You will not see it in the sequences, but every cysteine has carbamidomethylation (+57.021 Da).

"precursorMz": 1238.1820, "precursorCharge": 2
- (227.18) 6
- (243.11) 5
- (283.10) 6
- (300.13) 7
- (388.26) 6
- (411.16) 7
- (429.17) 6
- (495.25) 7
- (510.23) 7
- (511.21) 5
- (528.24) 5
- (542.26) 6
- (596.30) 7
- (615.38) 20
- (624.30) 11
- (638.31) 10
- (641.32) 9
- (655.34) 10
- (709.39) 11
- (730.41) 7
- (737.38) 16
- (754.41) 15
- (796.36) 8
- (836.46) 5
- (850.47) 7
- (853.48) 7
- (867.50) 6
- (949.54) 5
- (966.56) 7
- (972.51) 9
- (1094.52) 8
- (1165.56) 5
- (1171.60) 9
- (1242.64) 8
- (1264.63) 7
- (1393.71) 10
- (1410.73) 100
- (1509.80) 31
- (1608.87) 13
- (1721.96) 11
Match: LLEGNQVLVVPAAAQNQDGGLAAVK
Posterior probability: 99%
Close rivals: n/a
Mods: none
Molecular formula: C108H183N31O35
Theoretical neutral mass: 2474.3493 Da
Mass error: +0.1 ppm
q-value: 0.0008
Species: Spodoptera frugiperda
Peaks accounted for: 1410.73 = y15, 1509.80 = y16, 615.38 = y7, 737.38 = b7-NH3, 754.41 = b7, 1608.87 = y17, 1721.96 = y18, 638.31 = b6-NH3, 1393.71 = y15-NH3, 655.34 = b6, 1171.60 = y12, 972.51 = y10, 1242.64 = y13, 850.47 = b8-NH3, 300.13 = int. GNQ, 730.41 = y8, 966.56 = b9, 388.26 = y4, 429.17 = int. EGNQ, 227.18 = b2, 867.50 = b8, 243.11 = int. NQ, 949.54 = b9-NH3

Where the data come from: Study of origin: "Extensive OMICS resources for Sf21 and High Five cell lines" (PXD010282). Species listed for the study: Spodoptera frugiperda and Trichoplusia ni. Sample details: strain: Sf21; material: cells; extract: tryptic peptides, high pH reversed-phase prefractionated; method: MaxQuant Andromeda peak list, HCD FTMS. The sample was digested using trypsin. Charge deconvolution was applied to those fragments whose charge was readable.